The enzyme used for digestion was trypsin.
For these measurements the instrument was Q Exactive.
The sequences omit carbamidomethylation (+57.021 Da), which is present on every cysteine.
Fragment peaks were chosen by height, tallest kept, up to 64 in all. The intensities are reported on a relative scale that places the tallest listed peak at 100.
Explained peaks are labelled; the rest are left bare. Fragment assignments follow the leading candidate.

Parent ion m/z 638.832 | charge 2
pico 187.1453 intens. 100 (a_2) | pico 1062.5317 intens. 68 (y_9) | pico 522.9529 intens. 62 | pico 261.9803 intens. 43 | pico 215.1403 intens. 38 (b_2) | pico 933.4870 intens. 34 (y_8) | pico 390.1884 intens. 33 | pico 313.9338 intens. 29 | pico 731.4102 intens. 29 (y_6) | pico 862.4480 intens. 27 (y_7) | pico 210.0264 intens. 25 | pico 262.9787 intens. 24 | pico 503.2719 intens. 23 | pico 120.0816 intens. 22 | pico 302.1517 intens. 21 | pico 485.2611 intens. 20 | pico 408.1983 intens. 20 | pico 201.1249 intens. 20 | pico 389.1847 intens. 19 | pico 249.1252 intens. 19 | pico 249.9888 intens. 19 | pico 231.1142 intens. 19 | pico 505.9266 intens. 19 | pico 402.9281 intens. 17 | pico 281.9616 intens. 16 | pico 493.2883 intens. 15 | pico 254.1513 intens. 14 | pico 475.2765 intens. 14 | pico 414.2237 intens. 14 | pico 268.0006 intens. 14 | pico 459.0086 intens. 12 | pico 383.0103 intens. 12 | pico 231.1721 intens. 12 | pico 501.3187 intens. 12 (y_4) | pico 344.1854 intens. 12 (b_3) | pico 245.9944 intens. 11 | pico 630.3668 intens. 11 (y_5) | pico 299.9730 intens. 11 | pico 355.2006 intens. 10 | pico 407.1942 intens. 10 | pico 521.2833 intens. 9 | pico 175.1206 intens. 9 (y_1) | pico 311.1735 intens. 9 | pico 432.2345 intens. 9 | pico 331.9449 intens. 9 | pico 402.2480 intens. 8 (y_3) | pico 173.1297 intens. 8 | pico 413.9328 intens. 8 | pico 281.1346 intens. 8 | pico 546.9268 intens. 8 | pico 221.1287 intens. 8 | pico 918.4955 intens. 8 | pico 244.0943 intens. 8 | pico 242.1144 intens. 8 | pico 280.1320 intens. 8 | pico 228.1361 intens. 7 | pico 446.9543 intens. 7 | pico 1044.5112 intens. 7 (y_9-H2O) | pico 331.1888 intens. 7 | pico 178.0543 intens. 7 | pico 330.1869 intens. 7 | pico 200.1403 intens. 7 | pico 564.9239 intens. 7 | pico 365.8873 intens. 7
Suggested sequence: TIEAMTEVVQR
Confidence: 99%
Modifications: none
Molecular formula: C53H93N15O19S
Explained intensity: 31%
Bond coverage: 8 of 10
Measured neutral mass: 1275.649 Da
Order taken from the database: T1-I2, V9-Q10